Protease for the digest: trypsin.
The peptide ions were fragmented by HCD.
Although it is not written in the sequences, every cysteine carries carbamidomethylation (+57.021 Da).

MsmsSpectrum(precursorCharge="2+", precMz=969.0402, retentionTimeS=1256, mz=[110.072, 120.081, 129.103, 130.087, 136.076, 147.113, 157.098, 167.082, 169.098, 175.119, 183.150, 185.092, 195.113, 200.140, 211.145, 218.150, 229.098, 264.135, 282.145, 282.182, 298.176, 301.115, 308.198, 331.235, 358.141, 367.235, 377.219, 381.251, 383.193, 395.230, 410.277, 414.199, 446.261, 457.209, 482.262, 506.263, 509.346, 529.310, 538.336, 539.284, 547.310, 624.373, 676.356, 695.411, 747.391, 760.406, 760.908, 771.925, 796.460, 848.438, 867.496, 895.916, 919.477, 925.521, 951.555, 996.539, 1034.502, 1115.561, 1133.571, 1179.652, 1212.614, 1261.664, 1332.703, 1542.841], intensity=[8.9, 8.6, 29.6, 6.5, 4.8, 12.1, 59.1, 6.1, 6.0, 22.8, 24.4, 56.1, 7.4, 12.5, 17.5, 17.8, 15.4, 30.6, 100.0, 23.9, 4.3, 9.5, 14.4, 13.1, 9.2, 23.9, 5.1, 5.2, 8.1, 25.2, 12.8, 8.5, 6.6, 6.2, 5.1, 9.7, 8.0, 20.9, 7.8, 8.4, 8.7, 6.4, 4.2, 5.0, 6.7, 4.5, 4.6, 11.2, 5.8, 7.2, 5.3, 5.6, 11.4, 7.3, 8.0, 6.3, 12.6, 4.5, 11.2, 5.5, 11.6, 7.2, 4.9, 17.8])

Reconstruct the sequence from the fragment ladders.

Converting the precursor at m/z 969.0402 (2+) to neutral mass gives 1936.066 Da.

y series, read from the C-terminus, beginning at water plus a proton (19.018):
y1 147.113: +128.095 = K
y2 218.150: +71.037 = A
y3 331.235: +113.085 = L/I
y4 446.261: +115.026 = D
y5 547.310: +101.049 = T
y6 676.356: +129.046 = E
y7 747.391: +71.035 = A
y8 848.438: +101.047 = T
y9 919.477: +71.039 = A
y10 1034.502: +115.025 = D
y11 1133.571: +99.069 = V
y12 1261.664: +128.093 = K
y13 1332.703: +71.039 = A
y15 1542.841: +210.138 = a gap (could be L/I + P, in either order)
Between the last y ion and the whole peptide (MH+): 394.23 = residues not identified by this step

Series: b; read from: N-terminus; start: a proton (1.007):
b2 185.092: +184.085 = a gap (could be P + S, in either order)
b3 282.145: +97.053 = P
b4 395.230: +113.085 = L/I

What the steps support is [184.085]PL[210.138]AKVDATAETDLAK; they leave the rest open. L is written for L/I.

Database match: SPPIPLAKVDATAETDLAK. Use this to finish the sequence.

184.085: SP, 184.085 by calculation
210.138: PL, 210.137 by calculation
Calculated mass 1936.052 Da; observed 1936.066 Da.

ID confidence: confident, 99%
Fragment matches: y1 (147.113), y2 (218.150), y3 (331.235), y4 (446.261), y5 (547.310), y6 (676.356), y7 (747.391), y8 (848.438), y9 (919.477), y10 (1034.502), y11 (1133.571), y12 (1261.664), y13 (1332.703), y15 (1542.841), y15^2 (771.925), y18^2 (925.521), b2 (185.092), b3 (282.145), b4 (395.230), y1-H2O (129.103), y1-NH3 (130.087), y2-H2O (200.140), y11-H2O (1115.561), b2-H2O (167.082), b3-H2O (264.135), b4-H2O (377.219), a2 (157.098), a4 (367.235), PI-CO internal (183.150), PP internal (195.113), PI internal (211.145), PLA internal (282.182), PPI internal (308.198), PLAK internal (410.277), PLAKV internal (509.346), PLAKVD internal (624.373)